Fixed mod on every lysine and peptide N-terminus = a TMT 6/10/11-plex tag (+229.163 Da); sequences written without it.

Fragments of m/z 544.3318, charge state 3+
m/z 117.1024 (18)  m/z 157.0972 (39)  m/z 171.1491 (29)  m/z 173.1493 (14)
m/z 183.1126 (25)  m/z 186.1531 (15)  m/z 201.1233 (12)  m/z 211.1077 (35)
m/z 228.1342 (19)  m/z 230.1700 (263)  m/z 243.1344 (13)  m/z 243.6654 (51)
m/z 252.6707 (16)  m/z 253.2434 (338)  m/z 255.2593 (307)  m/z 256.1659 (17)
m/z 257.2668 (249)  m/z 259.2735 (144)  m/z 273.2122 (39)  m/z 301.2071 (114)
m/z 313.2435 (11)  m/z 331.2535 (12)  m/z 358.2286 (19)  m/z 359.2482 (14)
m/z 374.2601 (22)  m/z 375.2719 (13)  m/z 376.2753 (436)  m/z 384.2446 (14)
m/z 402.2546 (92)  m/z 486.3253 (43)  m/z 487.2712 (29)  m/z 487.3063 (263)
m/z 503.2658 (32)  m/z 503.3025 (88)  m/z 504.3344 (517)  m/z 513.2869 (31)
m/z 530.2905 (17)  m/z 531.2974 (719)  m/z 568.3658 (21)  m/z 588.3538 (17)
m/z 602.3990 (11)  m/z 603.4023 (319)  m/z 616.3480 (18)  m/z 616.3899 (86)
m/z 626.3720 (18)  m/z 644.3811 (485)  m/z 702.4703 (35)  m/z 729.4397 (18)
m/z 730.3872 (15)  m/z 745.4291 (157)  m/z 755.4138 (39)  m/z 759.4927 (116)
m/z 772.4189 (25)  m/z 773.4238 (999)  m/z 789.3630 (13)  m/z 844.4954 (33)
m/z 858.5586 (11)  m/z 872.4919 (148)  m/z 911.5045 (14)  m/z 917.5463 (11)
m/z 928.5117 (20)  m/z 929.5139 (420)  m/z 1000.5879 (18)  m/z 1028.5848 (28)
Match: ATEIEVGVVQK (confidence 99%)
Monoisotopic mass: 1629.9707 Da | Matched intensity: 79% | Residues whose order the peaks leave open: none
Matched peaks: int VG = 157.10, int VQ = 228.13, intact tag = 230.17, int EI = 243.13, y2++ = 252.67, int VGV = 256.17, a1 = 273.21, b1 = 301.21, y1-NH3 = 359.25, a2 = 374.26, y1 = 376.28, b2-H2O = 384.24, b2 = 402.25, y2-H2O = 486.33, y2-NH3 = 487.31, a3 = 503.30, y2 = 504.33, b3-H2O = 513.29, b3 = 531.30, y3 = 603.40, a4 = 616.39, b4-H2O = 626.37, b4 = 644.38, y4 = 702.47, a5 = 745.43, b5-H2O = 755.41, y5 = 759.49, b5 = 773.42, a6 = 844.50, y6 = 858.56, b6 = 872.49, b7-H2O = 911.50, b7 = 929.51, a8 = 1000.59, b8 = 1028.58

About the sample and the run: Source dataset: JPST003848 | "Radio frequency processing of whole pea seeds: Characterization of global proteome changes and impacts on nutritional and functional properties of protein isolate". The analysed material came from Lathyrus oleraceus subsp. oleraceus. Sample conditions: material: seed protein isolate. Proteolysis was carried out with trypsin. Mass spectrometer used: Q Exactive.